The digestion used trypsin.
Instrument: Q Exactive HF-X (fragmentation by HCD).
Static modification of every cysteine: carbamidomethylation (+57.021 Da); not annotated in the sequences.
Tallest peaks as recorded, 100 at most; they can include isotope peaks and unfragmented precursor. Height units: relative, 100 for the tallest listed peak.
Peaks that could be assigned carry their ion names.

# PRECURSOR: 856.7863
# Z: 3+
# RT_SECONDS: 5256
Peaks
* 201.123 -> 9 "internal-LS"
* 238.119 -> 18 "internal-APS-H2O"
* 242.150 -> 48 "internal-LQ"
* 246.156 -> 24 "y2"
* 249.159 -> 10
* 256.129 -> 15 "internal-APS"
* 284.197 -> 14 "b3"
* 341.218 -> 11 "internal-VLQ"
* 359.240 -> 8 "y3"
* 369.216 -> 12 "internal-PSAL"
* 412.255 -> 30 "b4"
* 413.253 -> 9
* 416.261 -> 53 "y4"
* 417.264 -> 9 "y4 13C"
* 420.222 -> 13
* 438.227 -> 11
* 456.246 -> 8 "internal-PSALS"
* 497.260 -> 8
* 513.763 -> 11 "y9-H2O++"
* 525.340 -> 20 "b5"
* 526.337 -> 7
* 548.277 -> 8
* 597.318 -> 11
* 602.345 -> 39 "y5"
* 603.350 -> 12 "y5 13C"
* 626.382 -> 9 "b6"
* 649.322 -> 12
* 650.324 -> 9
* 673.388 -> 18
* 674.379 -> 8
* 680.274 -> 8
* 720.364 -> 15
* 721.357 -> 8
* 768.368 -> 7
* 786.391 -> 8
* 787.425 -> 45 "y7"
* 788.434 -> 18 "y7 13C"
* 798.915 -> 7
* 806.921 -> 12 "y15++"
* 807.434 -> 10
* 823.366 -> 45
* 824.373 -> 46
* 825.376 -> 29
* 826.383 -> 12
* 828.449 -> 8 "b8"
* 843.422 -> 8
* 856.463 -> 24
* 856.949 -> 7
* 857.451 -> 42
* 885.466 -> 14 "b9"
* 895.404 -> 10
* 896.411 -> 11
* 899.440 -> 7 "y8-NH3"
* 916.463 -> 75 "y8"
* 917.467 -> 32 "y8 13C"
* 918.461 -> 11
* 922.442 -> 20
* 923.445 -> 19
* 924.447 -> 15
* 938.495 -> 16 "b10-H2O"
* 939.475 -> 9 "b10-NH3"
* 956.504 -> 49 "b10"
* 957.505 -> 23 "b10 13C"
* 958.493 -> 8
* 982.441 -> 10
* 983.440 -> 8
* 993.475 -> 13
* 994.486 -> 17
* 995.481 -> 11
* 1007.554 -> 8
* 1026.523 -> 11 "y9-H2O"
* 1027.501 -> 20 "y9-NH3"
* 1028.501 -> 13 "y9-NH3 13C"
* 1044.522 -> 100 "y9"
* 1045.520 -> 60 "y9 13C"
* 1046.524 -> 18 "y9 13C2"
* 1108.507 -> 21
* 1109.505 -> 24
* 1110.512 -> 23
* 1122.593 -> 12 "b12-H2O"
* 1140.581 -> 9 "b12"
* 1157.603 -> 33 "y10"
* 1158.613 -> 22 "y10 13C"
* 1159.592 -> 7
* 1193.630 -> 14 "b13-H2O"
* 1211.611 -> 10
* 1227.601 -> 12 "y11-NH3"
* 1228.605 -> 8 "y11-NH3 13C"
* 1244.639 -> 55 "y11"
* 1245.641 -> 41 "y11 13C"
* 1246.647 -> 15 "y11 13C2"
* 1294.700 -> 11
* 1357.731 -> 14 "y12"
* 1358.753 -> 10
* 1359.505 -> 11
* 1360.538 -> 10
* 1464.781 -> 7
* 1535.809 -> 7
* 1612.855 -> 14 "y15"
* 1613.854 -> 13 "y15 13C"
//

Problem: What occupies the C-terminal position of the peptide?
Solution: Arginine (R).

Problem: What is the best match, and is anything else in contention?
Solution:
- AVLQITSDGAPSALSIQENAWGLAR | high

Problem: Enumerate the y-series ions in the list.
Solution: y2, y3, y4, y5, y7, y8, y9, y10, y11, y12 and y15.

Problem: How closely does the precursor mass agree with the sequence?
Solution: Compared with the calculated m/z (856.7854), the error amounts to +1.1 ppm.

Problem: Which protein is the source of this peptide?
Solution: Fructose-bisphosphate aldolase (FBA1, D7FNZ9), residues 184 to 208.